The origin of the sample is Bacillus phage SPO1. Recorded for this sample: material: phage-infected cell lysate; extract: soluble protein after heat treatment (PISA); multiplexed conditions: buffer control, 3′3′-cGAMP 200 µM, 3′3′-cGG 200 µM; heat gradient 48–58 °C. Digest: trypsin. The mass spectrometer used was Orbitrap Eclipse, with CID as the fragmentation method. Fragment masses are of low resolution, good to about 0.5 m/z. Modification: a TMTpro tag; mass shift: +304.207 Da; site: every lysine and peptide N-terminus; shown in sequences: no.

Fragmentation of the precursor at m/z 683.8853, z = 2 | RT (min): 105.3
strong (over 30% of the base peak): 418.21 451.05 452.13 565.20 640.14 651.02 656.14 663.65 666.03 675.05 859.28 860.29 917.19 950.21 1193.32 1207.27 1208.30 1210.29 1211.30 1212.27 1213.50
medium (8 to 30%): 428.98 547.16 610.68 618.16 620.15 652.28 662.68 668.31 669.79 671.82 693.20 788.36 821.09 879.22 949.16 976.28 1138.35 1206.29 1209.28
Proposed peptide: LQEIQFER - probable, 90%
Mods: only the fixed ones
Calculated mass: 1365.7577 Da
Intensity explained: 12%
Bonds covered: 4 of 7
Observed mass: 1365.756 Da
Ion assignments: 451.05: y3; 821.09: y6; 949.16: y7; 418.21: b1; 788.36: b4; 675.05: prec-H2O 2+